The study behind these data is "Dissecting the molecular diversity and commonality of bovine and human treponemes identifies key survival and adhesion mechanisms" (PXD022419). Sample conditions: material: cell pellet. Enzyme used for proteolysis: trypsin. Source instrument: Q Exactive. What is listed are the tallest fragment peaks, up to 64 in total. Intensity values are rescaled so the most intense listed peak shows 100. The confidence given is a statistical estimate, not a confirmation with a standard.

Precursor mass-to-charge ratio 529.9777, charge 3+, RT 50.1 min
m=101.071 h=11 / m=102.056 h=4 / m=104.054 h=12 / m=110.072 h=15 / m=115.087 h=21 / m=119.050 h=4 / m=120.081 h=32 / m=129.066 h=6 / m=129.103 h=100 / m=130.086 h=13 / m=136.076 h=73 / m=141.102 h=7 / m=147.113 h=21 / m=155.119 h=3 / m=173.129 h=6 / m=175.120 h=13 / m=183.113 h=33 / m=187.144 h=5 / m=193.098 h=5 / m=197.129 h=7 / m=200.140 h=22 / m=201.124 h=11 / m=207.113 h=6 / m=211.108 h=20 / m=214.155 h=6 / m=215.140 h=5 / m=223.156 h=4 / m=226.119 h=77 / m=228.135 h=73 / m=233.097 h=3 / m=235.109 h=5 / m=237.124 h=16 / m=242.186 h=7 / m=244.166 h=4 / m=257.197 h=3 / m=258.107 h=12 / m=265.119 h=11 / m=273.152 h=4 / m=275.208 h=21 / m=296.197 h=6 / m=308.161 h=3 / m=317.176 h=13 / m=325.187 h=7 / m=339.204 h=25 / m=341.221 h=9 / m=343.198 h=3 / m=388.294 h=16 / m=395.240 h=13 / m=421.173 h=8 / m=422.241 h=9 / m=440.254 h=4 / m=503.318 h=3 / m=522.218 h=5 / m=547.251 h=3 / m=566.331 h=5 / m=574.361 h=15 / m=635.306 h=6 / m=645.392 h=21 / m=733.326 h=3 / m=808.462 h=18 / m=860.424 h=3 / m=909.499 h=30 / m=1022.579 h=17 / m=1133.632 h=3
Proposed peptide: LNLPQITYAADIKK
Probability correct: 0.99
Mods: none | Molecular formula: C73H122N18O21 | Precursor error: +5.1 ppm | Matched intensity: 73% | Backbone bonds with an ion: 11 of 13 | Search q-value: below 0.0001 | Precursor neutral mass: 1586.911 Da | Order taken from the database: L1-N2, P4-Q5
Fragment ions:
m=101.071 h=11 immonium Q / m=102.056 h=4 ? / m=104.054 h=12 ? / m=110.072 h=15 ? / m=115.087 h=21 ? / m=119.050 h=4 ? / m=120.081 h=32 ? / m=129.066 h=6 ? / m=129.103 h=100 y1-H2O+ / m=130.086 h=13 y1-NH3+ / m=136.076 h=73 immonium Y / m=141.102 h=7 ? / m=147.113 h=21 y1+ / m=155.119 h=3 ? / m=173.129 h=6 ? / m=175.120 h=13 ? / m=183.113 h=33 ? / m=187.144 h=5 int IT-CO / m=193.098 h=5 ? / m=197.129 h=7 int IT-H2O / m=200.140 h=22 a2+ / m=201.124 h=11 ? / m=207.113 h=6 int YA-CO / m=211.108 h=20 b2-NH3+ / m=214.155 h=6 ? / m=215.140 h=5 int IT / m=223.156 h=4 ? / m=226.119 h=77 int PQ / m=228.135 h=73 b2+ / m=233.097 h=3 ? / m=235.109 h=5 int YA / m=237.124 h=16 int TY-CO / m=242.186 h=7 int IK / m=244.166 h=4 ? / m=257.197 h=3 y2-H2O+ / m=258.107 h=12 int AAD / m=265.119 h=11 int TY / m=273.152 h=4 ? / m=275.208 h=21 y2+ / m=296.197 h=6 ? / m=308.161 h=3 ? / m=317.176 h=13 ? / m=325.187 h=7 int NLP / m=339.204 h=25 int LPQ / m=341.221 h=9 b3+ / m=343.198 h=3 int QIT / m=388.294 h=16 y3+ / m=395.240 h=13 ? / m=421.173 h=8 int YAAD / m=422.241 h=9 ? / m=440.254 h=4 int PQIT / m=503.318 h=3 y4+ / m=522.218 h=5 ? / m=547.251 h=3 ? / m=566.331 h=5 b5+ / m=574.361 h=15 y5+ / m=635.306 h=6 ? / m=645.392 h=21 y6+ / m=733.326 h=3 ? / m=808.462 h=18 y7+ / m=860.424 h=3 ? / m=909.499 h=30 y8+ / m=1022.579 h=17 y9+ / m=1133.632 h=3 y10-NH3+